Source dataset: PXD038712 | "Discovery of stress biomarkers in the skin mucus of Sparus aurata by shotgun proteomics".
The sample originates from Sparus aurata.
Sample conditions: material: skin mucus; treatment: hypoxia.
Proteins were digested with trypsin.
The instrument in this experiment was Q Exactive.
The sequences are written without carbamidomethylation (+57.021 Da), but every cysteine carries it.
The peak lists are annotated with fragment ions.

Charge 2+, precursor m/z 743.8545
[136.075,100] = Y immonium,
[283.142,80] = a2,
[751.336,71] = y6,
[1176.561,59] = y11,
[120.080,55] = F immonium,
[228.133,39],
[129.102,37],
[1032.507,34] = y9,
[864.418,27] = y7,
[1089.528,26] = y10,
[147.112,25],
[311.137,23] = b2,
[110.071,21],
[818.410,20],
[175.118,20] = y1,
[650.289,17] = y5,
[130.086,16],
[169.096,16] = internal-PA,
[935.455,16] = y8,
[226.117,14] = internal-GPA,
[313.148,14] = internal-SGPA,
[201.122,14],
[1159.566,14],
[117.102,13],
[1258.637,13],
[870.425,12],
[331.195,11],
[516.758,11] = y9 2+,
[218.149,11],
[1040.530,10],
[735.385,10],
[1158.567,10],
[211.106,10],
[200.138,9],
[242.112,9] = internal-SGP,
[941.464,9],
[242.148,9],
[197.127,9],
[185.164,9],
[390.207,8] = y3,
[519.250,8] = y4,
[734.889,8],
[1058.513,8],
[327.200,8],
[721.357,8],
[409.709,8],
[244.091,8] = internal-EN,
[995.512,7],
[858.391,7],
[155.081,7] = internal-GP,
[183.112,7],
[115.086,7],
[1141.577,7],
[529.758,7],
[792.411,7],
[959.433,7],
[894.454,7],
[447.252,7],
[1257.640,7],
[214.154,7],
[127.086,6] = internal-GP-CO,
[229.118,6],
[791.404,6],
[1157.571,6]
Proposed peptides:
1. YFSGPAITMENTR - firm, 99%
Molecular formula: C65H99N17O21S
Calculated monoisotopic mass: 1485.6922 Da
Cleavages seen: 10 of 12